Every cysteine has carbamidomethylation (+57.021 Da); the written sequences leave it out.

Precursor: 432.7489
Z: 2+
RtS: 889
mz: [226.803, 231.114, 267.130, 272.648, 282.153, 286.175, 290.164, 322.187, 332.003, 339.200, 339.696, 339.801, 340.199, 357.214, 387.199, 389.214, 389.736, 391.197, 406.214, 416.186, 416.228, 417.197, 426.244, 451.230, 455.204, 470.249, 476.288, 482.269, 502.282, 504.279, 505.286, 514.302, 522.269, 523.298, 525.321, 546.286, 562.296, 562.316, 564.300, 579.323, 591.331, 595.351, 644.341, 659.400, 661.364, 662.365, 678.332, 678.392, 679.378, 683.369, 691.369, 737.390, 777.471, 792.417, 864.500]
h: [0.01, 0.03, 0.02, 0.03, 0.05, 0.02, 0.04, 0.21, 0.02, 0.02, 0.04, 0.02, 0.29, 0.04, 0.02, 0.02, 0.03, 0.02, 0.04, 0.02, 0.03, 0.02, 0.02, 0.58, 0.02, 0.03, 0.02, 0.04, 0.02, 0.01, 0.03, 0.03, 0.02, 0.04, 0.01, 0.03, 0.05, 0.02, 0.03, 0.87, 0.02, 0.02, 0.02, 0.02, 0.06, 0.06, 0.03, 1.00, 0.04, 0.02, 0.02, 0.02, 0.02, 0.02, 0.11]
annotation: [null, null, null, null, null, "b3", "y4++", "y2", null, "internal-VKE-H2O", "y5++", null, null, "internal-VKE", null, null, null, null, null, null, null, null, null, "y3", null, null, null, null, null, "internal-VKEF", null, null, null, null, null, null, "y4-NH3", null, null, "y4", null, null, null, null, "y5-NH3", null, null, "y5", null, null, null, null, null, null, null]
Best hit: SVVKEFR (99%)
Precursor error: -3.8 ppm
Share of listed intensity explained: 67%
Bond coverage: 4 of 6
Species: Caulobacter vibrioides
Measured neutral mass: 863.483 Da
Order not fixed by the main ion series: S1-V2, F6-R7

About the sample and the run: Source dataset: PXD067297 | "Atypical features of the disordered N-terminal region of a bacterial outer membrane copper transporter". The biological material was derived from Caulobacter vibrioides NA1000. Recorded for this sample: strain: NA1000; medium: PYE. The digest was prepared with trypsin. Note that the instrument was timsTOF Pro.